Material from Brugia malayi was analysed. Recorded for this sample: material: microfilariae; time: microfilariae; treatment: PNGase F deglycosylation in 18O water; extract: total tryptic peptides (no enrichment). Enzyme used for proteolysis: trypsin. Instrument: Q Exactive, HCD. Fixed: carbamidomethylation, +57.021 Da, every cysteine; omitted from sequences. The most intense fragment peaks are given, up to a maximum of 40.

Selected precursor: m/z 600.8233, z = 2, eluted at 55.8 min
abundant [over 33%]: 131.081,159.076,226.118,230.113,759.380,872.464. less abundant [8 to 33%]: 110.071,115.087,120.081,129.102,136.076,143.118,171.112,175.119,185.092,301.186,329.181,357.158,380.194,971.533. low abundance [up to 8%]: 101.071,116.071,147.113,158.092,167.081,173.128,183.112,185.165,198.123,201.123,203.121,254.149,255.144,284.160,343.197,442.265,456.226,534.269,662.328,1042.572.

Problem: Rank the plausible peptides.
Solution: SAAVLPQMVER (high)

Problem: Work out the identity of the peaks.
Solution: 175.119 -> y_1, 534.269 -> y_4, 662.328 -> y_5, 759.380 -> y_6, 380.194 -> y_6 2+, 872.464 -> y_7, 971.533 -> y_8, 1042.572 -> y_9, 159.076 -> b_2, 230.113 -> b_3, 329.181 -> b_4, 442.265 -> b_5, 158.092 -> y_1-NH3, 131.081 -> a_2, 301.186 -> a_4, 143.118 -> int. AV-CO, 171.112 -> int. AV, 198.123 -> int. PQ-CO, 226.118 -> int. PQ, 357.158 -> int. PQM, 456.226 -> int. PQMV, 101.071 -> immonium Q

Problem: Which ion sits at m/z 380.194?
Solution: That's y_6 2+ at m/z 380.194, in other words the last 6 residues (PQMVER), charge 2+.

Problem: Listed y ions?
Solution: y1, y4, y5, y6, y7, y8 and y9.